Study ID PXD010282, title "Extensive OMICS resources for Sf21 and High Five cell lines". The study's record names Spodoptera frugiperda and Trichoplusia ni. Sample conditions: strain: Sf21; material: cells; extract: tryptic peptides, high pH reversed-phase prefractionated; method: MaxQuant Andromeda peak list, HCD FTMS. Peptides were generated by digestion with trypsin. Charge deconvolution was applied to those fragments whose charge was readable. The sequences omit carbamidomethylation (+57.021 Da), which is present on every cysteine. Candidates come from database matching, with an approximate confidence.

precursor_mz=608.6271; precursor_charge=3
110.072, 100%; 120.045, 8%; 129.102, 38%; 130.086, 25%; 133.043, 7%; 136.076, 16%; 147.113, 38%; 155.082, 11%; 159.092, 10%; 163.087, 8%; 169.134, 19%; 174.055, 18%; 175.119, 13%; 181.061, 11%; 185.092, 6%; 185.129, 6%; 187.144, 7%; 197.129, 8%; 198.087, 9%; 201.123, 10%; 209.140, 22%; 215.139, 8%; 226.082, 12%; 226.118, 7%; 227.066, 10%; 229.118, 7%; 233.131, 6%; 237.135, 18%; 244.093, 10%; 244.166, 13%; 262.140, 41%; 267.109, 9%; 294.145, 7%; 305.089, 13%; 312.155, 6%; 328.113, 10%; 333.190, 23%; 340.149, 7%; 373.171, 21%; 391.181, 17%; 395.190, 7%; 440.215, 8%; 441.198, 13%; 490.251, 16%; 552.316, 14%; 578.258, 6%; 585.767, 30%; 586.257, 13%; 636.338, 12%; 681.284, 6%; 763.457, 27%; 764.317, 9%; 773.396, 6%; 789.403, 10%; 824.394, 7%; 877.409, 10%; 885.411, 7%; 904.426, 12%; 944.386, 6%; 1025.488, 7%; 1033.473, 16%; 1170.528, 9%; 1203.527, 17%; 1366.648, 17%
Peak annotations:
110.072 → H immonium
129.102 → y1-18
130.086 → y1-17
147.113 → y1
169.134 → int. PV-28
187.144 → int. LT-28
197.129 → int. PV
201.123 → int. DL-28
209.140 → int. VH-28
215.139 → int. LT
226.082 → b2-18
227.066 → b2-17
229.118 → int. DL
237.135 → int. VH
244.093 → b2
262.140 → y2
267.109 → int. HE
340.149 → b3-17
373.171 → y3-18
391.181 → y3
440.215 → b4-18
441.198 → b4-17
490.251 → y4
578.258 → int. PVHED
585.767 → y10(2+)
636.338 → b6-18
773.396 → b7-18
789.403 → y7
904.426 → y8
1033.473 → y9
1170.528 → y10
1203.527 → b11-18
1366.648 → y12
ID: QDLTPVHEDGEIVEDK
How sure: almost certain, 99%
Elemental formula: C77H122N20O31 | Residues whose order the peaks leave open: Q1-D2, L3-T4, P5-V6, G10-I12